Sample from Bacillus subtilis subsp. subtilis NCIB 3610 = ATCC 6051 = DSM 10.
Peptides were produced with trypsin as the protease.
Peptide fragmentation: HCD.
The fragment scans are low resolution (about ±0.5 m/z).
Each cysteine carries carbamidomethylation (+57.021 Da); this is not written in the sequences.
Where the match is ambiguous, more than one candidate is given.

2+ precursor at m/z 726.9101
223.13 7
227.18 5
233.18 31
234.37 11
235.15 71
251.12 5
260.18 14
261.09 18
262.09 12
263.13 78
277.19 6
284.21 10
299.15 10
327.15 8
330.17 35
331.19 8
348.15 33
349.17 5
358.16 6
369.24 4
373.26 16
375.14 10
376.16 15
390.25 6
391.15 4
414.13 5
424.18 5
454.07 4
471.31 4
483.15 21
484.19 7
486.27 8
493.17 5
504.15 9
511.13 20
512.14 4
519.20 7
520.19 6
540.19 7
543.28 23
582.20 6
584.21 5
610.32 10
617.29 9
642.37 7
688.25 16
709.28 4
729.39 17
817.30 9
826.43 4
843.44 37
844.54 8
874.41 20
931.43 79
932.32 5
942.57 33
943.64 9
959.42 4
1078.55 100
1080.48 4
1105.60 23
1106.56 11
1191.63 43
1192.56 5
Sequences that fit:
1) PSYYVNSVGLLLK - secure
Modified residues: none
Molecular formula: C69H109N15O19
Calculated mass: 1451.8024 Da
Error: +2.2 ppm
Share of listed intensity explained: 34%
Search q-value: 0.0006
Protein: Actin-like segregation protein (alfA, S5DTP8)
Protein's organism: Bacillus subtilis
Peak identities: y2 260.18, y3 373.26, y4 486.27, y5 543.28, y6 642.37, y7 729.39, y8 843.44, y9 942.57, y10 1105.60, b3 348.15, b4 511.13, b5 610.32, b10 1080.48, y8-NH3 826.43, b3-H2O 330.17, b4-H2O 493.17, a4 483.15, a5 582.20, b4 iso1 512.14, y8 iso1 844.54, y9 iso1 943.64, y10 iso1 1106.56